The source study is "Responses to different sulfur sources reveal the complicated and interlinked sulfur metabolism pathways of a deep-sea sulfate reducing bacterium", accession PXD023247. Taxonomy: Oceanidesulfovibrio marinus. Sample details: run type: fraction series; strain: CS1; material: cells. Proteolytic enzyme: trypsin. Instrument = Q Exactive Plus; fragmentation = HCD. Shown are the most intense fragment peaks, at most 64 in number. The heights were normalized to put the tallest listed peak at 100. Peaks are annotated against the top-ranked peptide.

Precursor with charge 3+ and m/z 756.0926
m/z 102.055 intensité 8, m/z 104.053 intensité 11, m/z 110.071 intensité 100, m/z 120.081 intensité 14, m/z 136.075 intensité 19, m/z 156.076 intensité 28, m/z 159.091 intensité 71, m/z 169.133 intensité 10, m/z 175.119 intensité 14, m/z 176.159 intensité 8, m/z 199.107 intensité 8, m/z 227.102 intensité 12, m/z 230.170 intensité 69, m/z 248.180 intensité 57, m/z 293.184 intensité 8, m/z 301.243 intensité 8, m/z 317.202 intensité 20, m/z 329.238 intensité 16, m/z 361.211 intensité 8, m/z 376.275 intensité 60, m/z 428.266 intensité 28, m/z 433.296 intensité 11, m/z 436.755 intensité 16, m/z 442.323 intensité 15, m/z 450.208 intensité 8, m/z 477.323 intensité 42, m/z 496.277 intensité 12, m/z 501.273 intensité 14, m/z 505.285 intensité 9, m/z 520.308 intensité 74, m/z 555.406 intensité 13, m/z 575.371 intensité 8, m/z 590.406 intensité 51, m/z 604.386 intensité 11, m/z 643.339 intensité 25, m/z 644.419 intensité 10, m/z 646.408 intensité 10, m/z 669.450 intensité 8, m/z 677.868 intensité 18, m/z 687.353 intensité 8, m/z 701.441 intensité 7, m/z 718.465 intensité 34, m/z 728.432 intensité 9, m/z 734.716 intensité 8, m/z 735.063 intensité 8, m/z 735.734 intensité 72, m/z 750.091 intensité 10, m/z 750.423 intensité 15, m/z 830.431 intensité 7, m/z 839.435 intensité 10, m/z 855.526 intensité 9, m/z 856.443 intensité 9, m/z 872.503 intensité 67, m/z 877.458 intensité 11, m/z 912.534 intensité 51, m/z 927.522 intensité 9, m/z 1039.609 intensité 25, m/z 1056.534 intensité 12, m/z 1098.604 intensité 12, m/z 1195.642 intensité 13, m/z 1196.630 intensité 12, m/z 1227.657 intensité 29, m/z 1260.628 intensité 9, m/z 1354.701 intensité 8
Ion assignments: 102.06 E immonium, 110.07 H immonium, 159.09 W immonium, 199.11 internal-EP-CO, 227.10 internal-EP, 230.17 tag ion, 301.24 a1, 329.24 b1, 376.28 y1, 428.27 y5^2+, 442.32 b2, 450.21 internal-PSHQ, 477.32 y2, 520.31 y7^2+, 555.41 b3, 590.41 y3, 669.45 b4, 677.87 y9^2+, 701.44 y4-NH3, 718.47 y4, 750.09 parent-H2O^3+, 750.42 parent-H2O^3+ isotope, 855.53 y5, 912.53 b6, 1039.61 y7, 1098.60 b7, 1227.66 b8
Likeliest peptide: [+229.1629]-VLLNQDWEPSHQLTK[+229.1629] [confident, 99%]
Molecular formula: C97[13C]8H166N24[15N]2O29
Mass error: +1.6 ppm
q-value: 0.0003
Source protein: Acetate--CoA ligase (acs, A0ABX6NGL9)
Location: 587-601
Taxon: Oceanidesulfovibrio marinus
Peptide ends: one end was not made by the enzyme